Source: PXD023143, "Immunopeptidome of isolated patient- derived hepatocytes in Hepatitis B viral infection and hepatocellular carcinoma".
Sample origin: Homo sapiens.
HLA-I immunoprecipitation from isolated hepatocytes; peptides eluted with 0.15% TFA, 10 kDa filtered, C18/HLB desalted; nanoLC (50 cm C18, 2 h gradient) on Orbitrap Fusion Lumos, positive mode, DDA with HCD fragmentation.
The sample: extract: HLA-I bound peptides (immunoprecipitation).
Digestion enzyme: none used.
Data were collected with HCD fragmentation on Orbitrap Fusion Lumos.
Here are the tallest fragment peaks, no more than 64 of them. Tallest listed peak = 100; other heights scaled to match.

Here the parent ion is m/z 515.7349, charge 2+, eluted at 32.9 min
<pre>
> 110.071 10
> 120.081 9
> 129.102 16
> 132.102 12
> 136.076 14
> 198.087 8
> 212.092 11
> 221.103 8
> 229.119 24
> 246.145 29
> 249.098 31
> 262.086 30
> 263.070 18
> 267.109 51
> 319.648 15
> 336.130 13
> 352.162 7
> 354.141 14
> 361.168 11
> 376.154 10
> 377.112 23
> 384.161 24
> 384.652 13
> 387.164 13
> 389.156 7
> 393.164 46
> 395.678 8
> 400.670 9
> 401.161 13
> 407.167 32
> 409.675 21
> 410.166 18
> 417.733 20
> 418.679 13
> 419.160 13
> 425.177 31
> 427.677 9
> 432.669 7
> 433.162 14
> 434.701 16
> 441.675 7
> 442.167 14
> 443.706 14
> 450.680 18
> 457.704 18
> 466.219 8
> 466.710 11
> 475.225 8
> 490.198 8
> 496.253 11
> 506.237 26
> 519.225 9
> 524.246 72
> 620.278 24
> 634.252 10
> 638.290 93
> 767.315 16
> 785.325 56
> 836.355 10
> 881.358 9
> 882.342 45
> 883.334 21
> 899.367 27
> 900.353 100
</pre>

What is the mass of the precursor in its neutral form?
1029.455 Da, which is the difference m/z − 1.00728 multiplied by 2.

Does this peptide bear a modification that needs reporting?
Yes, specifically oxidation on M7.

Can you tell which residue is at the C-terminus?
L/I, that is, leucine or isoleucine.

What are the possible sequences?
EHSAVNM(ox)NL (very strong, 99%)

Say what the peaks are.
* 132.10 = y1
* 246.15 = y2
* 267.11 = b2
* 354.14 = b3
* 425.18 = b4
* 524.25 = b5
* 638.29 = b6
* 319.65 = b6²⁺
* 785.33 = b7
* 393.16 = b7²⁺
* 899.37 = b8
* 229.12 = y2-NH3
* 376.15 = y3-NH3
* 490.20 = y4-NH3
* 249.10 = b2-H2O
* 336.13 = b3-H2O
* 407.17 = b4-H2O
* 506.24 = b5-H2O
* 620.28 = b6-H2O
* 767.32 = b7-H2O
* 384.16 = b7-H2O²⁺
* 384.65 = b7-NH3²⁺
* 881.36 = b8-H2O
* 882.34 = b8-NH3
* 441.68 = b8-NH3²⁺
* 496.25 = a5
* 262.09 = int NM(ox)
* 110.07 = imm(H)